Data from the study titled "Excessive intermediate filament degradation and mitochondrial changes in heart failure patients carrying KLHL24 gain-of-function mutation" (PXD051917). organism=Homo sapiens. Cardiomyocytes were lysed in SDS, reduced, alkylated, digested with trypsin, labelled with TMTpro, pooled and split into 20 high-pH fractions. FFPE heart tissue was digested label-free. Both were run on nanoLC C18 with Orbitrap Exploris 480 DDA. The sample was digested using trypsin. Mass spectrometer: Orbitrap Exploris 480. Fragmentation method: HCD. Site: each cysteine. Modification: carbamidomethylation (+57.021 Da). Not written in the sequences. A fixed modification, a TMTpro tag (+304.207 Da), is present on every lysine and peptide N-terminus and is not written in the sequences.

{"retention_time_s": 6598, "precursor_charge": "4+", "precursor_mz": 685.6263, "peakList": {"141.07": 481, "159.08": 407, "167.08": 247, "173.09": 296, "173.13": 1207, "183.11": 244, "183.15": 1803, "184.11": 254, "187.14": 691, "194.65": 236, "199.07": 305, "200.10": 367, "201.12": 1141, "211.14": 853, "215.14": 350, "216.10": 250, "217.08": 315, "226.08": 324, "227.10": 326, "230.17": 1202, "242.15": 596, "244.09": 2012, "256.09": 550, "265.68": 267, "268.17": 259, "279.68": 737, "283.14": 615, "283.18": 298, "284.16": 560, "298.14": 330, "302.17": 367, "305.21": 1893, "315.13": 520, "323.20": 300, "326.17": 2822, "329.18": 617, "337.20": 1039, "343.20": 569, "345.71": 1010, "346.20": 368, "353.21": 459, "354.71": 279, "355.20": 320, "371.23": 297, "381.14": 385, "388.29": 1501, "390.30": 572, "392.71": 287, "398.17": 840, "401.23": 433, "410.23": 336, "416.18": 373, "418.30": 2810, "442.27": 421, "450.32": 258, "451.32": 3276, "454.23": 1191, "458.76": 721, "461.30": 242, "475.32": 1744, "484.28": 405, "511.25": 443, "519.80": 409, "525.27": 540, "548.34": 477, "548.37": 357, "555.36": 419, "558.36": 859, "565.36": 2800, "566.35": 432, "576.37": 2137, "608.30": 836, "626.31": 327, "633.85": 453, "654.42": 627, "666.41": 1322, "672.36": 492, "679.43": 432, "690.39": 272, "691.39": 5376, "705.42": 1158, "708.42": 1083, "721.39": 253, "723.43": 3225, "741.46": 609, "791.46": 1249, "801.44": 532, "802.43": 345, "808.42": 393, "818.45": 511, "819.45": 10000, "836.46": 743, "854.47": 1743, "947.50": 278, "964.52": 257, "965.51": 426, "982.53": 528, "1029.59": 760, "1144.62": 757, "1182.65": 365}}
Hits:
#1 LGTDQPLDQATISLQMGTNK (confidence 99%)
Modifications: only the fixed ones
Molecular formula: C105[13C]14H201N27[15N]4O39S
Calculated monoisotopic mass: 2738.4770 Da
Error: -0.3 ppm
Share of listed intensity explained: 74%
From protein: Calponin-1 (CNN1, P51911)
Residues: 193-212
Taxon: Homo sapiens
Residues the ladder does not order: P6-L7, Q9-I12, S13-L14
What each peak is: int GT-H2O = 141.07, int GT = 159.08, int AT = 173.09, int IS-CO = 173.13, int IS-H2O = 183.11, int PL-CO = 183.15, int TI-CO = 187.14, int TD-H2O = 199.07, int QA = 200.10, int IS = 201.12, int PL = 211.14, int TI = 215.14, int TN = 216.10, int TD = 217.08, int LQ = 242.15, int DQ = 244.09, y2++ = 283.18, int TIS-H2O = 284.16, int TIS = 302.17, tag ion = 305.21, int DQA = 315.13, int PLD = 326.17, int SLQ = 329.18, y4-H2O++ = 353.21, a1 = 390.30, int DQAT = 416.18, b1 = 418.30, y1 = 451.32, int DQPL = 454.23, b2 = 475.32, int PLDQA = 525.27, y2-NH3 = 548.34, a3 = 548.37, b3-H2O = 558.36, y2 = 565.36, b3 = 576.37, int PLDQAT = 626.31, y3 = 666.41, b4 = 691.39, y4-H2O = 705.42, y4 = 723.43, a5 = 791.46, b5-H2O = 801.44, b5-NH3 = 802.43, b5 = 819.45, y5-H2O = 836.46, y5 = 854.47, y6-H2O = 964.52, y6-NH3 = 965.51, y6 = 982.53, b7 = 1029.59, b8 = 1144.62, y8 = 1182.65